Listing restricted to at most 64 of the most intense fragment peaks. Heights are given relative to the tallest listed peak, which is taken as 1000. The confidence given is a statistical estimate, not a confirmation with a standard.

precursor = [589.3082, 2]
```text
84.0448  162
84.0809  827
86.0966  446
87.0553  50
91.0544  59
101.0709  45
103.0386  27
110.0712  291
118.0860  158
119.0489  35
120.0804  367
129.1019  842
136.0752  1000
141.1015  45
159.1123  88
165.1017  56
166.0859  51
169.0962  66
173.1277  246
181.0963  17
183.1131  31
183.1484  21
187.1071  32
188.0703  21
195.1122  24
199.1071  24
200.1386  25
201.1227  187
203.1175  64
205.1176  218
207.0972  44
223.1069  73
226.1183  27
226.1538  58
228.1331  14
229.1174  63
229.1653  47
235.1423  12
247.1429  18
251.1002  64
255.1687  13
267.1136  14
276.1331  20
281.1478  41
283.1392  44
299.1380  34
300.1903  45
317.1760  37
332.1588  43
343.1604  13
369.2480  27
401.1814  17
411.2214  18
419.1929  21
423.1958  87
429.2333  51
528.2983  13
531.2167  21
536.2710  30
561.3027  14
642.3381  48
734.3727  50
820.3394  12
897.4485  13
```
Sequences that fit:
- SLVEVNPAYSV	secure, 99%
Modified residues: none
Molecular formula: C53H84N12O18
Calculated monoisotopic mass: 1176.6027 Da
Mass error: -0.7 ppm
Bond coverage: 7 of 10
Protein: E3 ubiquitin-protein ligase TM129 (TMEM129, A0AVI4)
Species: Homo sapiens
Neutral mass: 1176.602 Da
Identified fragments: {"118.0860": "y1", "205.1176": "y2", "536.2710": "y5", "201.1227": "b2", "300.1903": "b3", "429.2333": "b4", "528.2983": "b5", "642.3381": "b6", "187.1071": "y2-H2O", "183.1131": "b2-H2O", "411.2214": "b4-H2O", "173.1277": "a2", "283.1392": "internal-NPA", "332.1588": "internal-PAY", "343.1604": "internal-EVN", "419.1929": "internal-PAYS", "84.0448": "E-H2O immonium", "86.0966": "L/I immonium", "87.0553": "N immonium", "136.0752": "Y immonium"}

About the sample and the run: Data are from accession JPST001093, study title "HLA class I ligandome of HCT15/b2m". The sample comes from Homo sapiens. Immunopeptidomics study profiling the HLA class I ligandome (peptides presented by HLA class I) of the colorectal cancer cell line HCT15 carrying beta-2-microglobulin (HCT15/b2m). HLA class I complexes were immunoprecipitated with the W6/32 antibody and the eluted peptides analysed by LC-MS/MS; a single run is deposited. These are peptides measured without any protease digest. The spectra were recorded on Q Exactive.